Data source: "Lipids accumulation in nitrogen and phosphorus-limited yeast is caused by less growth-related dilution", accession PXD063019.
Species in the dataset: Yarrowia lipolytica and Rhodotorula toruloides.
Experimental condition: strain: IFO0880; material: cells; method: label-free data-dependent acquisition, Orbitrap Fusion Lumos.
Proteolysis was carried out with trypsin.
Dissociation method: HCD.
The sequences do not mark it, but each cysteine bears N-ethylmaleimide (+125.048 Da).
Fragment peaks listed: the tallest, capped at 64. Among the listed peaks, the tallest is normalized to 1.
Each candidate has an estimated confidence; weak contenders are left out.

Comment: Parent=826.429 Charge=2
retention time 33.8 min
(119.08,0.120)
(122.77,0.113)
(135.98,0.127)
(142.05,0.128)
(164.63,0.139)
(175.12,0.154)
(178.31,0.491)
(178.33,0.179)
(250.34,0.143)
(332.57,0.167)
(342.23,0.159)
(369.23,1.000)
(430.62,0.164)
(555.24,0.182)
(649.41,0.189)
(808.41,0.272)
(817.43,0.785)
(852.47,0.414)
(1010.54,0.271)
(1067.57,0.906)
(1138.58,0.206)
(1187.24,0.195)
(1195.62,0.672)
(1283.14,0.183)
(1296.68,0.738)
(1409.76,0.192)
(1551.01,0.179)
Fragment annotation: y1+ +R = 175.12 | y3+ +PP = 369.23 | y9+ = 852.47 | y11+ +GT = 1010.54 | y12+ +G = 1067.57 | y14+ +GA = 1195.62 | y15+ +T = 1296.68 | y16+ +L = 1409.76 | precursor-H2O++ = 817.43
Shortlist:
1. QNLTGAGGTGAAGQVPPR (confidence 99%)
Chemical formula: C68H114N24O24; Calculated mass: 1650.8438 Da; Intensity explained: 61%; Organism: Rhodotorula toruloides; Measured neutral mass: 1650.843 Da; Residues whose order the peaks leave open: Q1-N2, G5-A6, G8-T9, G10-V15